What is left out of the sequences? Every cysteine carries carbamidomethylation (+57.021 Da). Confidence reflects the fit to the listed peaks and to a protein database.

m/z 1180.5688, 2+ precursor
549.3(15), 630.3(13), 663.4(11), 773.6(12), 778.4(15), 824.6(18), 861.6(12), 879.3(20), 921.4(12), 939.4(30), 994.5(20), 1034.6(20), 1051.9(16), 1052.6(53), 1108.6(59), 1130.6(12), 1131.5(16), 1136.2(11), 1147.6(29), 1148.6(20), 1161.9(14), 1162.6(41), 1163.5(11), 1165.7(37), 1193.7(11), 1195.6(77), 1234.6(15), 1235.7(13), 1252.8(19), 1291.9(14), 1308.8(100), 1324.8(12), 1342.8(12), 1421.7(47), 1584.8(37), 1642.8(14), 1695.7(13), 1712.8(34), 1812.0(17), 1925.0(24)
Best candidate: DASQFVQYLLSNDTDNLTTSK - confident
Formula: C101H158N26O39; Error: +2.2 ppm; Share of listed intensity explained: 71%; Backbone bonds with an ion: 11 of 20; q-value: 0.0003; Measured neutral mass: 2359.123 Da; Order taken from the database: D1-F5, D13-T14, N16-L17, T18-K21
What each peak is:
549.3(15) b5 or y5, 630.3(13) b6-H2O, 663.4(11) y6, 773.6(12) ?, 778.4(15) y7, 824.6(18) ?, 861.6(12) y8-H2O, 879.3(20) ?, 921.4(12) b8-H2O, 939.4(30) b8, 994.5(20) y9, 1034.6(20) b9-H2O, 1051.9(16) ?, 1052.6(53) b9, 1108.6(59) y10, 1130.6(12) ?, 1131.5(16) ?, 1136.2(11) ?, 1147.6(29) b10-H2O, 1148.6(20) ?, 1161.9(14) ?, 1162.6(41) ?, 1163.5(11) ?, 1165.7(37) b10, 1193.7(11) ?, 1195.6(77) y11, 1234.6(15) b11-H2O, 1235.7(13) ?, 1252.8(19) b11, 1291.9(14) ?, 1308.8(100) y12, 1324.8(12) ?, 1342.8(12) ?, 1421.7(47) y13, 1584.8(37) y14, 1642.8(14) ?, 1695.7(13) ?, 1712.8(34) y15, 1812.0(17) y16, 1925.0(24) b17

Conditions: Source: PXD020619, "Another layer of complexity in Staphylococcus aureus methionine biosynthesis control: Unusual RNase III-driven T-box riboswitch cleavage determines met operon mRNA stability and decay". Origin (species): Staphylococcus aureus subsp. aureus str. Newman. Protein digestion was performed with trypsin. Note that fragmentation was by CID. The fragment scans are low resolution (about ±0.5 m/z).